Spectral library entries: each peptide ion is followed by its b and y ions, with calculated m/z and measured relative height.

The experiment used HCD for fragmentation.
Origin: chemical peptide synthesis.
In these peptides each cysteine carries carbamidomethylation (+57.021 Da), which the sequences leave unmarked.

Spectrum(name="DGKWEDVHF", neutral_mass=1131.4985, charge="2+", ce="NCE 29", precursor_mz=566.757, peaks=[
    (301.151, 220, "b(3)"),
    (303.145, 709, "y(2)"),
    (402.214, 599, "y(3)"),
    (480.732, 220, "y(7)^2+"),
    (484.217, 629, "b(8)^2+"),
    (487.230, 90, "b(4)"),
    (509.243, 719, "y(8)^2+"),
    (517.241, 120, "y(4)"),
    (616.273, 120, "b(5)"),
    (646.283, 350, "y(5)"),
    (731.299, 519, "b(6)"),
    (830.368, 430, "b(7)"),
    (832.362, 999, "y(6)")
])

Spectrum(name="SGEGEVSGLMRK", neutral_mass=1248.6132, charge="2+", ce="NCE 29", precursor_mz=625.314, peaks=[
    (145.061, 200, "b(2)"),
    (147.113, 130, "y(1)"),
    (274.103, 210, "b(3)"),
    (303.214, 50, "y(2)"),
    (331.125, 50, "b(4)"),
    (434.254, 60, "y(3)"),
    (460.167, 280, "b(5)"),
    (488.766, 420, "y(9)^2+"),
    (553.287, 250, "y(10)^2+"),
    (559.236, 110, "b(6)"),
    (581.798, 200, "y(11)^2+"),
    (604.360, 290, "y(5)"),
    (691.392, 999, "y(6)"),
    (790.460, 789, "y(7)"),
    (919.503, 210, "y(8)"),
    (976.524, 460, "y(9)")
])

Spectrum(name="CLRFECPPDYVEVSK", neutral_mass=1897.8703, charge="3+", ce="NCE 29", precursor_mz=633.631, peaks=[
    (147.113, 50, "y(1)"),
    (234.145, 100, "y(2)"),
    (333.213, 70, "y(3)"),
    (353.671, 90, "b(5)^2+"),
    (430.223, 40, "b(3)"),
    (433.686, 260, "b(6)^2+"),
    (462.256, 90, "y(4)"),
    (468.737, 100, "y(8)^2+"),
    (482.212, 60, "b(7)^2+"),
    (517.264, 999, "y(9)^2+"),
    (561.324, 80, "y(5)"),
    (577.292, 30, "b(4)"),
    (588.252, 40, "b(9)^2+"),
    (597.279, 10, "y(10)^2+"),
    (706.334, 440, "b(5)"),
    (724.388, 160, "y(6)"),
    (813.385, 40, "y(13)^2+"),
    (839.415, 200, "y(7)"),
    (866.365, 809, "b(6)"),
    (936.467, 629, "y(8)"),
    (1033.520, 340, "y(9)"),
    (1175.497, 10, "b(9)")
])

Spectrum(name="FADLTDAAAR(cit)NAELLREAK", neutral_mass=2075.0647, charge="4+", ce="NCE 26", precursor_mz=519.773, peaks=[
    (218.150, 90, "y(2)"),
    (219.113, 440, "b(2)"),
    (334.140, 330, "b(3)"),
    (424.574, 180, "y(11)^3+"),
    (429.756, 80, "y(7)^2+"),
    (447.224, 80, "b(4)"),
    (448.253, 60, "y(12)^3+"),
    (465.274, 80, "y(8)^2+"),
    (471.932, 50, "y(13)^3+"),
    (522.296, 809, "y(9)^2+"),
    (600.838, 360, "y(10)^2+"),
    (636.357, 999, "y(11)^2+"),
    (663.298, 300, "b(6)"),
    (671.875, 579, "y(12)^2+"),
    (707.394, 230, "y(13)^2+"),
    (734.336, 370, "b(7)"),
    (764.908, 290, "y(14)^2+"),
    (805.373, 90, "b(8)"),
    (815.431, 190, "y(15)^2+")
])

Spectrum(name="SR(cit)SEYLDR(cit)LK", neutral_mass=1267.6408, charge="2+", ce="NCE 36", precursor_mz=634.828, peaks=[
    (147.113, 619, "y(1)"),
    (245.124, 599, "b(2)"),
    (260.197, 999, "y(2)"),
    (332.156, 230, "b(3)"),
    (369.177, 160, "b(6)^2+"),
    (417.282, 400, "y(3)"),
    (532.309, 779, "y(4)"),
    (645.393, 699, "y(5)"),
    (808.456, 919, "y(6)"),
    (937.499, 130, "y(7)"),
    (1024.531, 779, "y(8)")
])